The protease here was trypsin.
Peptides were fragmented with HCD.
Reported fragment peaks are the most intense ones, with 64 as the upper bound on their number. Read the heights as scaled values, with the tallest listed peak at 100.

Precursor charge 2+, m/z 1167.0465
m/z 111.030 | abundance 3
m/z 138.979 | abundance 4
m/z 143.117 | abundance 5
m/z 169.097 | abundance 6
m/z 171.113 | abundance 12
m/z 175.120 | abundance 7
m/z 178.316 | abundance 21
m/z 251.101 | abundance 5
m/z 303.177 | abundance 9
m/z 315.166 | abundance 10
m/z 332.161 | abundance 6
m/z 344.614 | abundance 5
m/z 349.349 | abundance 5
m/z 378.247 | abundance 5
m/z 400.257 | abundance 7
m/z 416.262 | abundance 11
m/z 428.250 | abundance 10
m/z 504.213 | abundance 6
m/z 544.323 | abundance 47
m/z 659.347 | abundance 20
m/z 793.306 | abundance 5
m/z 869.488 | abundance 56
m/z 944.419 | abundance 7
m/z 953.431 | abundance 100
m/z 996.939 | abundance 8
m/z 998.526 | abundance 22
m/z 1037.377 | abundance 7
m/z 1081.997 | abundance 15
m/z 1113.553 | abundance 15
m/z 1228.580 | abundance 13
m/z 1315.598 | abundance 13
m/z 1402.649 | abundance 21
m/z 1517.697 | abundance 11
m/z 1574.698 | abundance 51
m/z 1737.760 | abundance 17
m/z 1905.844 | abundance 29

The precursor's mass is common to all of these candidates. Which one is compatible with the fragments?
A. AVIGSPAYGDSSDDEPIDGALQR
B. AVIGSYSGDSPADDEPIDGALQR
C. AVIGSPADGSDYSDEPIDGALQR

A
b and y ion matches: 19 for A, 15 for B and 15 for C.

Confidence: confident
Assigned peaks:
y18^2 953.431
y8 869.488
y15 1574.698
y5 544.323
y18 1905.844
y9 998.526
y13 1402.649
y6 659.347
y16 1737.760
y10 1113.553
y21^2 1081.997
y12 1315.598
y11 1228.580
b2 171.113
y3 416.262
b5 428.250
y2 303.177
y19^2 996.939
y1 175.120
y18-H2O^2 944.419
a5 400.257
PAYGD internal 504.213
PA internal 169.097
PAY internal 332.161
a2 143.117